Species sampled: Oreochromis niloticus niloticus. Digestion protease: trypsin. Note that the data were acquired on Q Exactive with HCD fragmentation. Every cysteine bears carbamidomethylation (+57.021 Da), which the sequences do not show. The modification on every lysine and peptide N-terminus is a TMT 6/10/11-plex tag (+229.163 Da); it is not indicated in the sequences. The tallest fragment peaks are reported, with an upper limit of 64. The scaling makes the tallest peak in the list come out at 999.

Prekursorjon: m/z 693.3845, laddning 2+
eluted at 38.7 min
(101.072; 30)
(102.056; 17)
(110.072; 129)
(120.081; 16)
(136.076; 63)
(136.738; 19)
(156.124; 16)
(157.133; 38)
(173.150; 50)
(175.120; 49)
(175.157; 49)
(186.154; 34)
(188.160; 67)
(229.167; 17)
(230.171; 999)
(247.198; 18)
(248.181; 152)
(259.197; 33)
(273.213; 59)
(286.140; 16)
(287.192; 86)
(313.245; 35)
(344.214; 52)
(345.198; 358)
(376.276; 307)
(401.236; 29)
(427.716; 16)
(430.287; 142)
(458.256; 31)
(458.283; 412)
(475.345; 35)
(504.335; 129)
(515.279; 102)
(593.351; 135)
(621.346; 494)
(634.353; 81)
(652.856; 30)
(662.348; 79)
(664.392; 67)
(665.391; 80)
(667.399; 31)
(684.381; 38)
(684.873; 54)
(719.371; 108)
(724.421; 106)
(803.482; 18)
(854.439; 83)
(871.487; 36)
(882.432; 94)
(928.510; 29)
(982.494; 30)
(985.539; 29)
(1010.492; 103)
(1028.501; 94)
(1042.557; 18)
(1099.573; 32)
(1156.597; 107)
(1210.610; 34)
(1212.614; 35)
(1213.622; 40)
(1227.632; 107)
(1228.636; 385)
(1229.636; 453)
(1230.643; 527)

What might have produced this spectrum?
GGGGGFGYQK
Estimated probability: 99%
Close rivals: none close

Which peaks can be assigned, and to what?
m/z 101.072: imm(Q)
m/z 120.081: imm(F)
m/z 136.076: imm(Y)
m/z 230.171: whole tag
m/z 259.197: a1
m/z 287.192: b1
m/z 344.214: b2
m/z 376.276: y1
m/z 401.236: b3
m/z 458.256: b4
m/z 504.335: y2
m/z 515.279: b5
m/z 634.353: a6
m/z 662.348: b6
m/z 667.399: y3
m/z 684.381: prec-H2O^2
m/z 684.873: prec-NH3^2
m/z 719.371: b7
m/z 724.421: y4
m/z 854.439: a8
m/z 871.487: y5
m/z 882.432: b8
m/z 928.510: y6
m/z 982.494: a9
m/z 985.539: y7
m/z 1010.492: b9
m/z 1042.557: y8
m/z 1099.573: y9

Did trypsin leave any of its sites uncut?
There are none.